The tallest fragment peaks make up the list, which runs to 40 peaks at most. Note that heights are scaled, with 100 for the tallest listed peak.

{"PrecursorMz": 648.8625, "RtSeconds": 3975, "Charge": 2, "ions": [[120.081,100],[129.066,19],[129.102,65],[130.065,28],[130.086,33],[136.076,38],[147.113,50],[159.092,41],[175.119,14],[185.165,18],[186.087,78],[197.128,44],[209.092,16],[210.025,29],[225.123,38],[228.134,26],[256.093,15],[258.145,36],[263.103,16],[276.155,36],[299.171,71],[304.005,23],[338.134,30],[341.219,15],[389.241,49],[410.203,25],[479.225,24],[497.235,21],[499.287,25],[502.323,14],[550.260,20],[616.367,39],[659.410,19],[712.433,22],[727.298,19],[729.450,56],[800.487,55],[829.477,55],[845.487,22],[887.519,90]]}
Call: (-17.03)-QIGQSALNIIEK 99%
Modifications: cyclisation to pyroglutamate on the N-terminus; Mass error: +1.5 ppm; Intensity explained: 63%; Backbone bonds with an ion: 9 of 11; Source protein: Importin subunit alpha-8 (KPNA7, A9QM74); Protein's organism: Homo sapiens
Assigned peaks:
m/z 129.10: y1-H2O+
m/z 130.09: y1-NH3+
m/z 147.11: y1+
m/z 186.09: internal GQ
m/z 197.13: a2+
m/z 225.12: b2+
m/z 228.13: internal LN
m/z 258.15: y2-H2O+
m/z 276.16: y2+
m/z 299.17: internal IGQ
m/z 341.22: internal LNI
m/z 389.24: y3+
m/z 410.20: b4+
m/z 479.23: b5-H2O+
m/z 497.24: b5+
m/z 499.29: y9-H2O++
m/z 502.32: y4+
m/z 550.26: b6-H2O+
m/z 616.37: y5+
m/z 729.45: y6+
m/z 800.49: y7+
m/z 887.52: y8+

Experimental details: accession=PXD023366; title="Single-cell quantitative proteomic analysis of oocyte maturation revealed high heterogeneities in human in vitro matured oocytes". The sample originates from Homo sapiens. Conditions of this sample: material: oocyte (single cell); time: metaphase II; treatment: in vivo maturation. The proteins underwent trypsin digestion. MS instrument: Q Exactive HF | fragmentation: HCD.